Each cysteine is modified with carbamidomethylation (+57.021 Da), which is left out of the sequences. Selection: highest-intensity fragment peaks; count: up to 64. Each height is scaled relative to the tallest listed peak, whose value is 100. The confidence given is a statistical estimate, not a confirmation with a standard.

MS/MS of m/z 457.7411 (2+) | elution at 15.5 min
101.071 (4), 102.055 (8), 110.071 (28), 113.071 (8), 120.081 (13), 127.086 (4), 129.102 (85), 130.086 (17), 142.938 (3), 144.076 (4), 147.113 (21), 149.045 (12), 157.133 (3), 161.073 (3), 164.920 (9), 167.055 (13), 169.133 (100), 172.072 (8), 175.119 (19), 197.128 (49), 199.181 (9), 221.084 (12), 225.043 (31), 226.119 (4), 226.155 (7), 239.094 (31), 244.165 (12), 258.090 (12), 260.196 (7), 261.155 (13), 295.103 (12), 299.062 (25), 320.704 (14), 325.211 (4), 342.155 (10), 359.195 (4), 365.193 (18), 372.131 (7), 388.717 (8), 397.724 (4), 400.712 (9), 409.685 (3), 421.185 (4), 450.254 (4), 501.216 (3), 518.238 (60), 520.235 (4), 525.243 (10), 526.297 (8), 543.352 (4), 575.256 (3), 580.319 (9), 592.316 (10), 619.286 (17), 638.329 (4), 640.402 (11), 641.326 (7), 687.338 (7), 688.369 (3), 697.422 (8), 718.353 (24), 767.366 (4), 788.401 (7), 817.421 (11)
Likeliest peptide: PVVTPCNK
Confidence: 0.99
Explained intensity: 46%
Protein match: Cleavage and polyadenylation specificity factor subunit 6 (CPSF6, Q16630)
Position in protein: 154-161
Species: Homo sapiens
Neutral mass: 913.468 Da
Assigned peaks: 129.10 [y1-H2O]; 130.09 [y1-NH3]; 147.11 [y1]; 169.13 [a2]; 197.13 [b2]; 261.16 [y2]; 372.13 [internal PCN]; 421.19 [y3]; 501.22 [y4-NH3]; 518.24 [y4]; 619.29 [y5]; 718.35 [y6]; 817.42 [y7]

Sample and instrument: The sample derives from Homo sapiens. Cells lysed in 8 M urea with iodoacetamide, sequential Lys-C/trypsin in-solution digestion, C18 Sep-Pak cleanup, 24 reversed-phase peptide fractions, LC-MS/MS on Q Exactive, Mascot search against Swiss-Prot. Sample conditions: run type: fraction series; strain: MHCC97H; material: cells; health: hepatocellular carcinoma; method: Q Exactive, data-dependent LC-MS/MS. The fragmentation method was HCD.